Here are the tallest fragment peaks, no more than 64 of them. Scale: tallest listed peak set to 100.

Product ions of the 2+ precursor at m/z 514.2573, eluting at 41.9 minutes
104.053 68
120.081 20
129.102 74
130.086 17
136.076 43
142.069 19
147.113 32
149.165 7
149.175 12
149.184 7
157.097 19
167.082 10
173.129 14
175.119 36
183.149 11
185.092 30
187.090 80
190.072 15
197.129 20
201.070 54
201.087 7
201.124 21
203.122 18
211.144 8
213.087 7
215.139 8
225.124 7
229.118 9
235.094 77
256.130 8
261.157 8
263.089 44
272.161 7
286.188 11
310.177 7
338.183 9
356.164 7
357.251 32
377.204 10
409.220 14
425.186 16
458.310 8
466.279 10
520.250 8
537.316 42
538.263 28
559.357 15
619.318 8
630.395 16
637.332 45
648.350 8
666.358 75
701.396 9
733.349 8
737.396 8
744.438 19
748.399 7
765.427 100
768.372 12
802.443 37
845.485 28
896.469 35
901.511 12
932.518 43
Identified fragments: 147.113 y1; 466.279 y3; 537.316 y4; 666.358 y5; 765.427 y6; 896.469 y7; 263.089 b2; 129.102 y1-H2O; 130.086 y1-NH3; 286.188 y2-NH3; 648.350 y5-H2O; 748.399 y6-NH3; 235.094 a2; 520.250 int. EAYR; 104.053 immonium M; 136.076 immonium Y
Likeliest peptide: MMVEAYRK - confident, 99%
PTMs: none
Formula: C44H74N12O12S2
Theoretical neutral mass: 1026.4991 Da
Bonds covered: 6 of 7
From protein: 4-hydroxy-3-methylbut-2-en-1-yl diphosphate synthase (flavodoxin) (ispG, Q8RG40)
Residues: 180-187
Organism: Fusobacterium nucleatum
Precursor neutral mass: 1026.500 Da
Order taken from the database: Y6-R7

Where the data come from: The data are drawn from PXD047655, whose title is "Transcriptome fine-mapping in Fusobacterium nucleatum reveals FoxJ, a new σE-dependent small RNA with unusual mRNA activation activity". Taxon: Fusobacterium nucleatum subsp. nucleatum ATCC 23726. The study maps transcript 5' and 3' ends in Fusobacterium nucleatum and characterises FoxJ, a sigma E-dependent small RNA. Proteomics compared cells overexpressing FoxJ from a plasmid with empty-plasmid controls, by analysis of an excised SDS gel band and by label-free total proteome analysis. Sample conditions: strain: ATCC 23726; material: cells; genome: NZ_CP028109.1. The proteins were cleaved with trypsin. For these measurements the instrument was Orbitrap Fusion and fragmentation was done by HCD.